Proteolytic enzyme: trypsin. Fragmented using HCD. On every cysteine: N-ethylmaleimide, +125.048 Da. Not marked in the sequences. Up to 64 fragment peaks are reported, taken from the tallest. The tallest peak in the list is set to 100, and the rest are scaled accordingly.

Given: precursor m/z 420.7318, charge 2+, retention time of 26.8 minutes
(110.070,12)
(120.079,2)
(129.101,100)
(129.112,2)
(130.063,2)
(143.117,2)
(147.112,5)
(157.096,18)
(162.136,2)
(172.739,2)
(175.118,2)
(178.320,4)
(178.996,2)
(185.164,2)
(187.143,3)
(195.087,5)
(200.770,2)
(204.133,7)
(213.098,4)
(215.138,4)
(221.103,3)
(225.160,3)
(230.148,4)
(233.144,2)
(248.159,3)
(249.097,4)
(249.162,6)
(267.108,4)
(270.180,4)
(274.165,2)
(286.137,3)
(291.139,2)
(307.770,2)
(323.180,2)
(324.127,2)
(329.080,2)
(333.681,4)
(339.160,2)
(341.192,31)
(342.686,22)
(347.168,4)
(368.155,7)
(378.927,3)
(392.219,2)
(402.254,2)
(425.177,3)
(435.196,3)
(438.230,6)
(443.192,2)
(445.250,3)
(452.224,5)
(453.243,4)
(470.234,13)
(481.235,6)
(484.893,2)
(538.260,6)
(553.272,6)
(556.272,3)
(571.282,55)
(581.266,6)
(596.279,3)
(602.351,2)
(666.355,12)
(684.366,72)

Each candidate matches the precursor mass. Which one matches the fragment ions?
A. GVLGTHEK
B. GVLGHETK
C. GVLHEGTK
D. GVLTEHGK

Candidate D: GVLTEHGK. b and y ion matches: 7 for A, 8 for B, 8 for C and 10 for D.

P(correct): 99%
Ions assigned: 129.101 (a2); 684.366 (y6); 571.282 (y5); 341.192 (y3); 342.686 (y6^2+); 157.096 (b2); 470.234 (y4); 110.070 (imm. H); 666.355 (y6-18); 368.155 (internal TEH); 204.133 (y2); 481.235 (internal LTEH); 553.272 (y5-18); 195.087 (internal HG); 147.112 (y1); 452.224 (y4-18); 267.108 (internal EH); 215.138 (internal LT); 333.681 (y6-18^2+); 249.097 (internal EH-18); 270.180 (b3); 187.143 (internal LT-28); 425.177 (internal TEHG); 392.219 (y7^2+); 324.127 (internal EHG); 323.180 (y3-18)